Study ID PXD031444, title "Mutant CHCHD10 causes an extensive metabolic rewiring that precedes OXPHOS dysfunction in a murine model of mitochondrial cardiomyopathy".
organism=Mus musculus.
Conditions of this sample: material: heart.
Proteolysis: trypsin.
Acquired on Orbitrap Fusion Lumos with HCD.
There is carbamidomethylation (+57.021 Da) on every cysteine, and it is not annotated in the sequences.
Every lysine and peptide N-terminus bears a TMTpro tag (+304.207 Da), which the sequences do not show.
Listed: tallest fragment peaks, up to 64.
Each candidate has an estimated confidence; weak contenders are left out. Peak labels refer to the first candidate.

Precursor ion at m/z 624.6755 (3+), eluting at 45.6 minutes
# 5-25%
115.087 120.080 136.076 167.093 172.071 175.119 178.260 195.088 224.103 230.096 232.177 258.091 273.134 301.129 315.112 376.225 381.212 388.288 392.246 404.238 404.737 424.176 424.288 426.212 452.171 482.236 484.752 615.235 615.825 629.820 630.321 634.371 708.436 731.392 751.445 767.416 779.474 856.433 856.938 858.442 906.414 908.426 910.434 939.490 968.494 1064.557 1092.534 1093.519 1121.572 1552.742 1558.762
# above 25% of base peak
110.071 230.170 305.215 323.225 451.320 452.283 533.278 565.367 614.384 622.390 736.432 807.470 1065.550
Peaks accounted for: y1 = 451.320, y2 = 614.384, y3 = 751.445, y3++ = 376.225, y4++ = 404.737, y5 = 968.494, y5++ = 484.752, y6 = 1065.550, y6++ = 533.278, b1 = 452.283, b2 = 565.367, b3 = 622.390, b4 = 736.432, b5 = 807.470, b7 = 1064.557, b8 = 1121.572, b9++ = 629.820, a1 = 424.288, a4 = 708.436, a5 = 779.474, internal GH-CO = 167.093, internal GN = 172.071, internal GH = 195.088, internal PC-CO = 230.096, internal PC = 258.091, internal HY-CO = 273.134, internal HY = 301.129, internal PCG = 315.112, internal PCGH = 452.171, internal PCGHY = 615.235, imm H = 110.071, imm F = 120.080, imm Y = 136.076, cleaved tag = 305.215
Hits:
#1 FLGNAPCGHYK (0.99)
Elemental formula: C73[13C]14H132N18[15N]4O21S | Calculated mass: 1871.0009 Da | Intensity explained: 74% | Cleavages seen: 10 of 10 | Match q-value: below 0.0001 | From protein: Large ribosomal subunit protein mL46 (Mrpl46, Q9EQI8) | Protein's organism: Mus musculus | Neutral mass: 1871.005 Da | Residues whose order the peaks leave open: none